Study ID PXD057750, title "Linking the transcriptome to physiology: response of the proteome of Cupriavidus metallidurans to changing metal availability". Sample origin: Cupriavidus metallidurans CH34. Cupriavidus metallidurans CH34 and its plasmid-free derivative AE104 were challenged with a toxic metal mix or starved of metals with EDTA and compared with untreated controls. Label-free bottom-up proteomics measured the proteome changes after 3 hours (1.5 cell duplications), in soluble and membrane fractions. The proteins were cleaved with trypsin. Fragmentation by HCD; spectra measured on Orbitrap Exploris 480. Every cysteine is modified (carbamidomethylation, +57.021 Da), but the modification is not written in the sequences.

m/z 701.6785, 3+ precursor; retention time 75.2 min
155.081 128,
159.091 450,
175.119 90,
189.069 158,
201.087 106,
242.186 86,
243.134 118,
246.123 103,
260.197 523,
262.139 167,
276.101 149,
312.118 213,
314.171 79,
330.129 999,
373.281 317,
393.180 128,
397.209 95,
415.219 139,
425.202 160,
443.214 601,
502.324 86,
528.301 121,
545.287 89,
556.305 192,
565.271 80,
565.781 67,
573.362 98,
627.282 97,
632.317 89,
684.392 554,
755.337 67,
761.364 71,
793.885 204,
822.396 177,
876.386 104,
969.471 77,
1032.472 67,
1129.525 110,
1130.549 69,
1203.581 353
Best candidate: KVSVSDVGMAPGVDESPLCR, fairly confident, 90%
PTMs: only the fixed ones; Precursor error: +0.0 ppm; Bond coverage: 7 of 19; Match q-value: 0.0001; Source protein: Lipoprotein (Rmet_5386, Q1LC81); Residues: 48-67; Neutral mass: 2102.014 Da; Order taken from the database: K1-A10, G12-V13, P17-C19
Fragment assignments: y1+ 175.119 | y4+ 545.287 | y10++ 565.271 | y5+ 632.317 | y6+ 761.364 | y7+ 876.386 | y9+ 1032.472 | y10+ 1129.525
Likely co-fragmented peptide: MGSWGPGTQPHTIQAYMDK, 3+, precursor 702.32. Ions: b2+ 189.069 | y2+ 262.139 | b3+ 276.101 | y3+ 393.180 | y5+ 627.282 | y6+ 755.337 | y8+ 969.471 | y10+ 1203.581